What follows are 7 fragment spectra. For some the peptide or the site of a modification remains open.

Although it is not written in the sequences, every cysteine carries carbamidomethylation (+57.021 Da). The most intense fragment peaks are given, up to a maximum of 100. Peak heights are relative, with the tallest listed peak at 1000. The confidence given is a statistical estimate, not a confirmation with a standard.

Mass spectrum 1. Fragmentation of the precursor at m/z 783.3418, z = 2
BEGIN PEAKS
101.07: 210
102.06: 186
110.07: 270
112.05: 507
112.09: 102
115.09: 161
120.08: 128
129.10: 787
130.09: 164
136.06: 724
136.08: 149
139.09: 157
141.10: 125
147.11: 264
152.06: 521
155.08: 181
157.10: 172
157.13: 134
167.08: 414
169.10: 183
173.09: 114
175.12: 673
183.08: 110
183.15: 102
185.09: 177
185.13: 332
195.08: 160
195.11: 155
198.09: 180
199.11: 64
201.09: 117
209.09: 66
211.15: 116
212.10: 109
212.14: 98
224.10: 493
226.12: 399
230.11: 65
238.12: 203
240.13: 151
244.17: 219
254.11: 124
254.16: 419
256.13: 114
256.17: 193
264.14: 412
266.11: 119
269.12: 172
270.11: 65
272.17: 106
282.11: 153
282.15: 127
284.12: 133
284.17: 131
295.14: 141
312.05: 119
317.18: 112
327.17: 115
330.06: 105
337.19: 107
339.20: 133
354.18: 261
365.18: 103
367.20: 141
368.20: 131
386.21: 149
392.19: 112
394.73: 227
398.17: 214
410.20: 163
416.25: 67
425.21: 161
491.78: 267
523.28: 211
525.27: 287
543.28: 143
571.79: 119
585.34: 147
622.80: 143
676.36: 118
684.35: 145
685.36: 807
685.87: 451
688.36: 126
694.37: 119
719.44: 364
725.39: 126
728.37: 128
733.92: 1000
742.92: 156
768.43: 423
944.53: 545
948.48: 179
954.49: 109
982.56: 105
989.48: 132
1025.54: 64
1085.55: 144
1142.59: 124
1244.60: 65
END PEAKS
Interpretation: S(+79.97)PGPSAFNSATGQHK
Est. probability: 90%
Explained intensity: 16% | Source protein: Dock180 protein (NCU09492, V5IQD4) | Residues whose order the peaks leave open: S1-G3, P4-A6, F7-N8, S9-Q13
Fragment ions:
* 101.07 = imm Q
* 110.07 = imm H
* 120.08 = imm F
* 129.10 = y1-H2O+
* 130.09 = y1-NH3+
* 147.11 = y1+
* 167.08 = b2-H3PO4+
* 224.10 = b3-H3PO4+
* 284.17 = y2+
* 622.80 = y12++
* 728.37 = y7+
* 989.48 = y9+
* 1244.60 = y12+

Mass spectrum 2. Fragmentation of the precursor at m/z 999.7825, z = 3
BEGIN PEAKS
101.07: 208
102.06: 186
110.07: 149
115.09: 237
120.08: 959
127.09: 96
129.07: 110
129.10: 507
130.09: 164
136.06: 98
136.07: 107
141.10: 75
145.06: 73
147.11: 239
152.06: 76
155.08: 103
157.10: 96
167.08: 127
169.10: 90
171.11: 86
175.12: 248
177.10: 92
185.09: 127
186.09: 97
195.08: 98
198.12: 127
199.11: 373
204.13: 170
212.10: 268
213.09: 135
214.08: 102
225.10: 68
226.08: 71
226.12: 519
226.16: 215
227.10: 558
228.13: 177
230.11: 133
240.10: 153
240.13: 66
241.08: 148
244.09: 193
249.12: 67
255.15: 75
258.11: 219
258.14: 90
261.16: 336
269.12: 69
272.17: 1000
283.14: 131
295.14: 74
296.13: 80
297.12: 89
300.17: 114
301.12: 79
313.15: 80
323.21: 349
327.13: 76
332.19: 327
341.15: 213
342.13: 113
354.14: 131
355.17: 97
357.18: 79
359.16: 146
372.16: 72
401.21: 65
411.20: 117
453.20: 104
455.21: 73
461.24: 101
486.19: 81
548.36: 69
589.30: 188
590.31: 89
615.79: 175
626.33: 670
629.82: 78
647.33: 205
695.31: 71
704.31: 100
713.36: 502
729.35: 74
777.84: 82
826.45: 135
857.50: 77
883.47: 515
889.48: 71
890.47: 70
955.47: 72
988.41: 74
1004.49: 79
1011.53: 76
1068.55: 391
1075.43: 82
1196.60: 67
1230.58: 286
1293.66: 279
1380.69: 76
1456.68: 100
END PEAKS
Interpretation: SGSSANMYAHS(+79.97)PSLFSPQGQGLSPQEPR
Est. probability: 50%
Runners-up: SGS(+79.97)SANMYAHSPSLFSPQGQGLSPQEPR, 15%; SGSS(+79.97)ANMYAHSPSLFSPQGQGLSPQEPR, 15%; SGSSANMYAHSPS(+79.97)LFSPQGQGLSPQEPR, 10%
Source protein: Proteophosphoglycan 5 (NCU06223, Q7SBT2)
Fragment ions (best match):
* 101.07 = imm Q
* 102.06 = imm E
* 110.07 = imm H
* 120.08 = imm F
* 136.07 = imm Y
* 145.06 = b2+
* 175.12 = y1+
* 214.08 = b3-H2O+
* 240.13 = internal GLS-H2O
* 255.15 = y2-NH3+
* 258.14 = internal GLS
* 272.17 = y2+
* 283.14 = internal PQG
* 295.14 = internal SPQ-H2O
* 301.12 = b4-H2O+
* 313.15 = internal SPQ
* 355.17 = internal PQE
* 357.18 = y6++
* 401.21 = y3+
* 411.20 = internal PQGQ
* 486.19 = b6-H2O+
* 626.33 = y5+
* 647.33 = y12++
* 713.36 = y6+
* 826.45 = y7+
* 883.47 = y8+
* 988.41 = b10-H2O+
* 1011.53 = y9+
* 1068.55 = y10+
* 1075.43 = b11-H3PO4+
* 1196.60 = y11+
* 1293.66 = y12+
* 1380.69 = y13+

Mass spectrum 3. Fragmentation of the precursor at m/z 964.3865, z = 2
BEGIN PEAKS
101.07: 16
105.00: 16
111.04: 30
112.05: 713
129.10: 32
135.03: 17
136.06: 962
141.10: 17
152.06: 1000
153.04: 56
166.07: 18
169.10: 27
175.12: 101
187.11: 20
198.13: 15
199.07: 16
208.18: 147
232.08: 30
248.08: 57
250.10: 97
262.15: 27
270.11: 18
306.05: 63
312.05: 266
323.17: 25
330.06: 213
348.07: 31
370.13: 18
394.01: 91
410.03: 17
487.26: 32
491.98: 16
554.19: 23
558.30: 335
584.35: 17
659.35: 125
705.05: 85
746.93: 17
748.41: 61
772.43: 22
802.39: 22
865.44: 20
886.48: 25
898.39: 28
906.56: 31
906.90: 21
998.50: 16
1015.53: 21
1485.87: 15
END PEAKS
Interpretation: QGSNS(+79.97)DEDENLTPAQSR
Est. probability: 80%
Runners-up: QGS(+79.97)NSDEDENLTPAQSR, 5%
Source protein: BZIP transcription factor (NCU01994, V5IQK5)
Fragment ions (best match):
* 101.07 = a1+
* 175.12 = y1+
* 262.15 = y2+
* 370.13 = b4-NH3+
* 558.30 = y5+
* 659.35 = y6+
* 772.43 = y7+
* 886.48 = y8+
* 998.50 = y9-NH3+
* 1015.53 = y9+

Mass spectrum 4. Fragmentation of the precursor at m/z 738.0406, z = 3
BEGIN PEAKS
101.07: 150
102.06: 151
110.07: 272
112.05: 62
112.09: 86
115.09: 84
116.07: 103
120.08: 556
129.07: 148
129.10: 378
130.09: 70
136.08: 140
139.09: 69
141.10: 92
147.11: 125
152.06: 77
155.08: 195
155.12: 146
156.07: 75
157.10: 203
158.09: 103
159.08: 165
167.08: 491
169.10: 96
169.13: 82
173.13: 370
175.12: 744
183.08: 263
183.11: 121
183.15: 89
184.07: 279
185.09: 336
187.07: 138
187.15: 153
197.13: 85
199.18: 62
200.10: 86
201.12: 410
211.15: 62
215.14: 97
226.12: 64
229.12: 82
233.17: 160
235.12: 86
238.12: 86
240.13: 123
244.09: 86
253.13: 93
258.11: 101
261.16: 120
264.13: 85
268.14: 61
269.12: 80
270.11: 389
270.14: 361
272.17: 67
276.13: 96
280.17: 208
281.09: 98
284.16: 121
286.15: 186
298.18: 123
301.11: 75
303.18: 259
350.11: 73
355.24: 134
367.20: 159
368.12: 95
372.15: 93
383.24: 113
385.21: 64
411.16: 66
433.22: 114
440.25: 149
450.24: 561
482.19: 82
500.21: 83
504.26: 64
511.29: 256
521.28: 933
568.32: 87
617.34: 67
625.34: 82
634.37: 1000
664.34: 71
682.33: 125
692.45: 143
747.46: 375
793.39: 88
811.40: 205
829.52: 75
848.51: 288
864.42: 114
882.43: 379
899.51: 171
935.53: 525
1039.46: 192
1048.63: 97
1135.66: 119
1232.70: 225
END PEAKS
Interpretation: SLS(+79.97)LGAGGGEAPSLSTLLAFQR
Est. probability: 70%
Runners-up: S(+79.97)LSLGAGGGEAPSLSTLLAFQR, 25%
Source protein: Autophagy-related protein 13 (NCU04840, Q7S6J5)
Fragment ions (best match):
* 101.07 = imm Q
* 102.06 = imm E
* 112.09 = imm R-NH3
* 120.08 = imm F
* 129.07 = internal GA
* 141.10 = internal AP-CO
* 157.10 = internal PS-CO
* 158.09 = y1-NH3+
* 159.08 = internal GE-CO
* 167.08 = internal PS-H2O
* 169.10 = internal AP
* 173.13 = a2+
* 175.12 = y1+
* 183.11 = b2-H2O+
* 185.09 = internal PS
* 187.07 = internal GE
* 187.15 = internal TL-CO
* 197.13 = internal TL-H2O
* 201.12 = b2+
* 215.14 = internal TL
* 244.09 = internal GGE
* 258.11 = internal GEA
* 270.14 = b3-H3PO4+
* 276.13 = internal FQ
* 280.17 = internal PSL-H2O
* 281.09 = internal LS(+79.97)
* 286.15 = y2-NH3+
* 298.18 = internal PSL
* 301.11 = internal GGGE
* 303.18 = y2+
* 350.11 = b3-H2O+
* 368.12 = b3+
* 385.21 = internal PSLS
* 433.22 = y3-NH3+
* 440.25 = b5-H3PO4+
* 450.24 = y3+
* 504.26 = y4-NH3+
* 511.29 = b6-H3PO4+
* 521.28 = y4+
* 617.34 = y5-NH3+
* 625.34 = b8-H3PO4+
* 634.37 = y5+
* 747.46 = y6+
* 811.40 = b10-H3PO4+
* 848.51 = y7+
* 882.43 = b11-H3PO4+
* 935.53 = y8+
* 1135.66 = y10+
* 1232.70 = y11+

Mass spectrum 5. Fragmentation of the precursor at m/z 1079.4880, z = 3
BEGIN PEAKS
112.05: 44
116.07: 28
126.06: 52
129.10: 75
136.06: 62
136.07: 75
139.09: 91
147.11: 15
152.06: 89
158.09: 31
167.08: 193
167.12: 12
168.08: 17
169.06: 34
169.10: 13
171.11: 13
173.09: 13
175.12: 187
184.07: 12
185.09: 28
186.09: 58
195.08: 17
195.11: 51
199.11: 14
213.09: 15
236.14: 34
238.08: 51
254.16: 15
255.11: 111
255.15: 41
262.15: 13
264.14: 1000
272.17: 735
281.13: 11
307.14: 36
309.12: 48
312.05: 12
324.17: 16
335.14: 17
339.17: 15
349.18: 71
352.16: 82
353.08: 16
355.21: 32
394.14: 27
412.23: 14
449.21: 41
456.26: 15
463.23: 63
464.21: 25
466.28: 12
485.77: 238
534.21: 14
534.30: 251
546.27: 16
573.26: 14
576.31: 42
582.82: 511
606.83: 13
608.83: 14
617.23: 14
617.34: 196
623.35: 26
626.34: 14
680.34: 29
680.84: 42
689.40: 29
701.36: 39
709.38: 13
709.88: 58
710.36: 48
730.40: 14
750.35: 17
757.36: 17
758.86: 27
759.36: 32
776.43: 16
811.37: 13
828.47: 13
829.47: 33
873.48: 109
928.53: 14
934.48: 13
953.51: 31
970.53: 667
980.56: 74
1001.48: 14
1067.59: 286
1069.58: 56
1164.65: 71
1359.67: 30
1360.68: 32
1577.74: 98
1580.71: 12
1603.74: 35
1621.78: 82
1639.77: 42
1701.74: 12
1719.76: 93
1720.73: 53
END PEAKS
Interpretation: S(+79.97)SPTWGGRPDQPMSRANS(+79.97)PPPPSLINSSR
Est. probability: 45%
Runners-up: SS(+79.97)PTWGGRPDQPMSRANS(+79.97)PPPPSLINSSR, 35%
Fragment ions (best match):
* 158.09 = y1-NH3+
* 175.12 = y1+
* 262.15 = y2+
* 349.18 = y3+
* 353.08 = internal ANS(+79.97)
* 463.23 = y4+
* 485.77 = y9++
* 534.30 = y10++
* 576.31 = y5+
* 582.82 = y11++
* 617.34 = y12-H3PO4++
* 689.40 = y6+
* 709.88 = y14-H3PO4++
* 750.35 = y14-NH3++
* 758.86 = y14++
* 759.36 = y14++ 13C
* 776.43 = y7+
* 873.48 = y8+
* 953.51 = y9-NH3+
* 970.53 = y9+
* 1067.59 = y10+
* 1164.65 = y11+
* 1720.73 = b15+

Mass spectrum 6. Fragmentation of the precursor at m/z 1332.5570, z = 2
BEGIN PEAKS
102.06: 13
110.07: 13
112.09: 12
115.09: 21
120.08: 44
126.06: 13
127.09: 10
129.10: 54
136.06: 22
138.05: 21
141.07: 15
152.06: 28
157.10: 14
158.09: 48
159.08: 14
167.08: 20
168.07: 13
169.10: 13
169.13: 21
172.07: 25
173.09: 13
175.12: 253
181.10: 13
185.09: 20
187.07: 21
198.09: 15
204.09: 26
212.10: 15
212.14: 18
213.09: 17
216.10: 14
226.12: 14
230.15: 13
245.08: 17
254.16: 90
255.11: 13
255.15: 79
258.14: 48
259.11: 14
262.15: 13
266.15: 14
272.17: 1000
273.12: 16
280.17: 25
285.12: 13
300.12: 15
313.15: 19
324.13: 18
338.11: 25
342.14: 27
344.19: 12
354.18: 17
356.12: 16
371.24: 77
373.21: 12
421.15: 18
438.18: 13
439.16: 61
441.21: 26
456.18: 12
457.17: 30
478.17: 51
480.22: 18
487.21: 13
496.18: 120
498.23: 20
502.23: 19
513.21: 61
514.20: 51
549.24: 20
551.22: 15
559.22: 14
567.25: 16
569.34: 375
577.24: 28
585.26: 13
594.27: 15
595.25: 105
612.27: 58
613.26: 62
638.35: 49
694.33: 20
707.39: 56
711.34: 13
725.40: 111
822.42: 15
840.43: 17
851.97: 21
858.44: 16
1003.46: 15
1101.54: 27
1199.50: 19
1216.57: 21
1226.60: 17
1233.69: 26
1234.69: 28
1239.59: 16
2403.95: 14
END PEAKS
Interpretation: NGSGGTGVVDEETFDNFDSS(+79.97)PTVPR
Est. probability: 90%
Explained intensity: 64% | Source protein: Phosphopantothenate-cysteine ligase (NCU09090, V5IRB7) | Residues whose order the peaks leave open: N1-G2, G4-D15, N16-S20, P21-T22
Fragment ions:
* 102.06 = imm E
* 112.09 = imm R-NH3
* 120.08 = imm F
* 129.10 = internal GV-CO
* 141.07 = internal GT-H2O
* 157.10 = internal GV
* 158.09 = y1-NH3+
* 159.08 = internal GT
* 172.07 = b2+
* 175.12 = y1+
* 198.09 = internal GGT-H2O
* 216.10 = internal GGT
* 245.08 = internal DE
* 254.16 = y2-H2O+
* 255.15 = y2-NH3+
* 258.14 = internal TGV
* 259.11 = b3+
* 272.17 = y2+
* 273.12 = internal GGTG
* 356.12 = b5-NH3+
* 371.24 = y3+
* 456.18 = b6-H2O+
* 457.17 = b6-NH3+
* 513.21 = b7-H2O+
* 569.34 = y5+
* 612.27 = b8-H2O+
* 613.26 = b8-NH3+
* 711.34 = b9-H2O+
* 725.40 = y7-H3PO4+
* 840.43 = y8-H3PO4+
* 1101.54 = y10-H3PO4+
* 1199.50 = y10+
* 1216.57 = y11-H3PO4+

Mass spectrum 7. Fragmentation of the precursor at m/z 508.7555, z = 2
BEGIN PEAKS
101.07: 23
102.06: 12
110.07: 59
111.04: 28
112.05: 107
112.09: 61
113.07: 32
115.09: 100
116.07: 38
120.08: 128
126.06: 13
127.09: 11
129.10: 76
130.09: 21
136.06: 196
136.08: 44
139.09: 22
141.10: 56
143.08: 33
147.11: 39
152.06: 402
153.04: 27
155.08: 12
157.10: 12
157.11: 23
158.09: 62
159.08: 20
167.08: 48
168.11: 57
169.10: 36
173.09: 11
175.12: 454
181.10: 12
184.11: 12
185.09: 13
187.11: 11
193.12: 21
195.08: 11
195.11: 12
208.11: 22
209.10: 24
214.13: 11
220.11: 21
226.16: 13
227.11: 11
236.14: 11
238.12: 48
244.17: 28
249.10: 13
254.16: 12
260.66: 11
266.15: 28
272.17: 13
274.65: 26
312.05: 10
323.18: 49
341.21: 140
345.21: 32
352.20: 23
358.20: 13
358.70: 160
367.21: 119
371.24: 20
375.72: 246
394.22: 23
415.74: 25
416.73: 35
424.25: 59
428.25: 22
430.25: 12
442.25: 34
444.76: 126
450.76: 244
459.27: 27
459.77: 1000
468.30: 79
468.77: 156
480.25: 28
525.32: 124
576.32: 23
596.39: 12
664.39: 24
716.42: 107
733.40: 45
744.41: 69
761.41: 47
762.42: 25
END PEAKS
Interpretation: APS(+79.97)RGPPVR
Est. probability: 99%
Explained intensity: 46% | Source protein: DUF8035 domain-containing protein (NCU00627, Q7SI25) | Residues whose order the peaks leave open: A1-P2, P7-V8
Fragment ions:
* 112.09 = imm R-NH3
* 127.09 = internal GP-CO
* 141.10 = a2+
* 155.08 = internal GP
* 157.11 = y1-H2O+
* 158.09 = y1-NH3+
* 169.10 = b2+
* 175.12 = y1+
* 195.11 = internal PP
* 214.13 = internal RG
* 238.12 = b3-H3PO4+
* 274.65 = b6-H3PO4++
* 323.18 = b7-H3PO4++
* 341.21 = y6++
* 371.24 = y3+
* 375.72 = y7-H3PO4++
* 394.22 = b4-H3PO4+
* 424.25 = y8-H3PO4++
* 459.77 = parent-H3PO4++
* 468.30 = y4+
* 525.32 = y5+
* 664.39 = y6-NH3+
* 744.41 = b8-H3PO4+

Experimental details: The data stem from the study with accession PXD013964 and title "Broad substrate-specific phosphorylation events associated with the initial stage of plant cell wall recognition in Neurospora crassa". The sample was prepared from Neurospora crassa. Digestion protease: trypsin. The spectra were recorded on Q Exactive.